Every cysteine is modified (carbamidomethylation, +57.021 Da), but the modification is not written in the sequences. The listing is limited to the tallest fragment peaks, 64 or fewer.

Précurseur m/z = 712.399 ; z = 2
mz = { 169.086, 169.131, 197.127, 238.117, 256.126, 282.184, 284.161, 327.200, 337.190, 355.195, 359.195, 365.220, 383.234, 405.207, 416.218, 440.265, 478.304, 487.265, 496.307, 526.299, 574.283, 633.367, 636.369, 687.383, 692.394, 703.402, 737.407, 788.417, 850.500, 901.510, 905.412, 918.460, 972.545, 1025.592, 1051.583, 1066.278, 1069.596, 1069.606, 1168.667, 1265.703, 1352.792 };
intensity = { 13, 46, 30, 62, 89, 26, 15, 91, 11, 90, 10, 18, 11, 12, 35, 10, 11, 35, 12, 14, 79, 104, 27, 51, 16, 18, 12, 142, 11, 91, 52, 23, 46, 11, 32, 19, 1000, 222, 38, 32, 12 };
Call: ASPVPALTLSAGPSR (prob. 0.99)
PTMs: none
Elemental formula: C62H106N18O20
Share of listed intensity explained: 81%
Bonds covered: 10 of 14
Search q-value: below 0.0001
Organism: Mus musculus
Precursor neutral mass: 1422.783 Da
Peak labels: 416.22 is y4; 487.27 is y5 +A; 574.28 is y6 +S; 687.38 is y7 +L; 788.42 is y8 +T; 901.51 is y9 +L; 972.55 is y10 +A; 1069.60 is y11 +P; 1168.67 is y12 +V; 1265.70 is y13 +P; 633.37 is y13(2+); 256.13 is b3 +ASP; 355.20 is b4 +V; 636.37 is b7 +PAL; 737.41 is b8 +T; 850.50 is b9 +L; 1051.58 is y11-18; 526.30 is y11-18(2+); 238.12 is b3-18; 337.19 is b4-18; 327.20 is a4; 703.40 is parent-18(2+); 197.13 is internal-PV; 284.16 is internal-SPV; 365.22 is internal-PVPA; 478.30 is internal-PVPAL

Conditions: The sample was sourced from Mus musculus. The sample was digested using trypsin. Spectra were acquired on TripleTOF 5600.